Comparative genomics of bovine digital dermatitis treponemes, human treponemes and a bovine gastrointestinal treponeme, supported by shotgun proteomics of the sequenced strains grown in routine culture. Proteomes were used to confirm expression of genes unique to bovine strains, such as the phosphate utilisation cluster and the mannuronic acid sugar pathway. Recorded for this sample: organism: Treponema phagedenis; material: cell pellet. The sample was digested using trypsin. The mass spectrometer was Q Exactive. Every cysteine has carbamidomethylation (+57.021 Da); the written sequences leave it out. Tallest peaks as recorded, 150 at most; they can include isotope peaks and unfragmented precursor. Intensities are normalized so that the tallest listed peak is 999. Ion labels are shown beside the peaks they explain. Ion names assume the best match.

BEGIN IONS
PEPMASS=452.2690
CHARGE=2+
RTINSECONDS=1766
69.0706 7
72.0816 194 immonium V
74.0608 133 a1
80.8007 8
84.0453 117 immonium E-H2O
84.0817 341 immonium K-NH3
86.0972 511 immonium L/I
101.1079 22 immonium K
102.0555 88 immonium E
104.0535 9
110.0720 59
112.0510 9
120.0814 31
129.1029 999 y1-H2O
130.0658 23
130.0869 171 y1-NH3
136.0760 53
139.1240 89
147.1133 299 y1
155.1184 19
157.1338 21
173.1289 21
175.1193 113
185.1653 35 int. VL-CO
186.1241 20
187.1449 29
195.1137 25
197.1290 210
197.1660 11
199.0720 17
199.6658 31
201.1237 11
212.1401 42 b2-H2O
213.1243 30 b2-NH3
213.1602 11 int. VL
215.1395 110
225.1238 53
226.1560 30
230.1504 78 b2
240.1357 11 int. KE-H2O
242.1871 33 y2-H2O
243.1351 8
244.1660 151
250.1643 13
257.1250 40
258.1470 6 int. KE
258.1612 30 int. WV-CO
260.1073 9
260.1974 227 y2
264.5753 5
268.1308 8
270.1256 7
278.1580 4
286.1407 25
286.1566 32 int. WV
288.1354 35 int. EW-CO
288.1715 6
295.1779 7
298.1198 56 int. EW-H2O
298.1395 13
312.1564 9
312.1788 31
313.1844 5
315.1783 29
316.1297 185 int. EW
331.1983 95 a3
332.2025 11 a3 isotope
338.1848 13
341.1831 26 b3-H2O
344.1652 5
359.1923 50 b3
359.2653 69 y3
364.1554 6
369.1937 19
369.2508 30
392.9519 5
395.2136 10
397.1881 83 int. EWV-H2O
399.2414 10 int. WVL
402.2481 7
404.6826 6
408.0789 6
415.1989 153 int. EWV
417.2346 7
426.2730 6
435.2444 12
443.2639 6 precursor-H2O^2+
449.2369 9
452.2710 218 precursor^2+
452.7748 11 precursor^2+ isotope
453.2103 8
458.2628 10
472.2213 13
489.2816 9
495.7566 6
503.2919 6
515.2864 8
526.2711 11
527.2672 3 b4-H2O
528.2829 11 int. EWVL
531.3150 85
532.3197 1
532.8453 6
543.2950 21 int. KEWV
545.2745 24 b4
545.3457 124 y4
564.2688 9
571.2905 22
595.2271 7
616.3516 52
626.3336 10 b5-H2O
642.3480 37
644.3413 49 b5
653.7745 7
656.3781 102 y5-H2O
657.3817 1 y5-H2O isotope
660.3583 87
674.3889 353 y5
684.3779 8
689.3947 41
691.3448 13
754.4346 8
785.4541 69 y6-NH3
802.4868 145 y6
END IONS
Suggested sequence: TKEWVLK
Estimated probability: 0.99
Other contenders: -
Mods: none; Chemical formula: C43H70N10O11; Calculated mass: 902.5226 Da; Matched intensity: 73%; Bond coverage: 6 of 6; Precursor neutral mass: 902.523 Da